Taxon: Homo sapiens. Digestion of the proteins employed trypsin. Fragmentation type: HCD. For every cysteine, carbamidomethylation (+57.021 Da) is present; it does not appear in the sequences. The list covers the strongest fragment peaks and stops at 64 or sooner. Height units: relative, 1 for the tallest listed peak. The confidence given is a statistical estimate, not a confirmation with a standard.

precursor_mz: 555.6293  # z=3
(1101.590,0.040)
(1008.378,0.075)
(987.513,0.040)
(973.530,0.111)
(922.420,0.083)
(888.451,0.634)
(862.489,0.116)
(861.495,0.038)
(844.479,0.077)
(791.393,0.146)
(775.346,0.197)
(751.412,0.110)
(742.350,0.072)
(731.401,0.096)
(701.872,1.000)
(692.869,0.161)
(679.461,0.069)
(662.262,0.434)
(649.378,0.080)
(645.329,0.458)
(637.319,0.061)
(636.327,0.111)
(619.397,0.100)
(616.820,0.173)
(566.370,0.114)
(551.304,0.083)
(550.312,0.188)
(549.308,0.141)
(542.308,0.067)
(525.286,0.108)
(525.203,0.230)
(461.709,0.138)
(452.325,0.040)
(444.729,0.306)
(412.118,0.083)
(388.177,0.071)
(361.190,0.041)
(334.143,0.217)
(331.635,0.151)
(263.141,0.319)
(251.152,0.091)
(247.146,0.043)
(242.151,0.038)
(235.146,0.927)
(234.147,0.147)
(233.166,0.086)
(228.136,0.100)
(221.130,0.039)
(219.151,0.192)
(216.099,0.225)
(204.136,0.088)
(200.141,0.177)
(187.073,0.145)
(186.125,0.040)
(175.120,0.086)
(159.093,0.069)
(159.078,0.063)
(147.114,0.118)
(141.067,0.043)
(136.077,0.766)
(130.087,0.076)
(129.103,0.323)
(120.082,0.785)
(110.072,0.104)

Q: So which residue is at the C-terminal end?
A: The residue is lysine (K).

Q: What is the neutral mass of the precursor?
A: Computed: 1663.866 Da. Method: (m/z − 1.00728) × 3.

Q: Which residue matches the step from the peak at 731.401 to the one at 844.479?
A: The gap is 113.078, which matches leucine or isoleucine (L/I), residue mass 113.084.

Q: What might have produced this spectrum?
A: YVLGMQELFRGHSK (0.99)

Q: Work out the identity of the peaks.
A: y12^2+ = 701.872 | a2 = 235.146 | immonium F = 120.082 | immonium Y = 136.077 | y11^2+ = 645.329 | y1-18 = 129.103 | b2 = 263.141 | y10^2+ = 616.820 | y12-18^2+ = 692.869 | y2 = 234.147 | y1 = 147.114 | y8 = 973.530 | y11-18^2+ = 636.327 | y13^2+ = 751.412 | immonium H = 110.072 | y6 = 731.401 | y9^2+ = 551.304 | y7 = 844.479 | y1-17 = 130.087 | y9 = 1101.590

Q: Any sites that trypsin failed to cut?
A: Yes, 1; the enzyme did not cut after R10.

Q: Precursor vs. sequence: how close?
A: By calculation the m/z is 555.6241, which means an error of +9.4 ppm.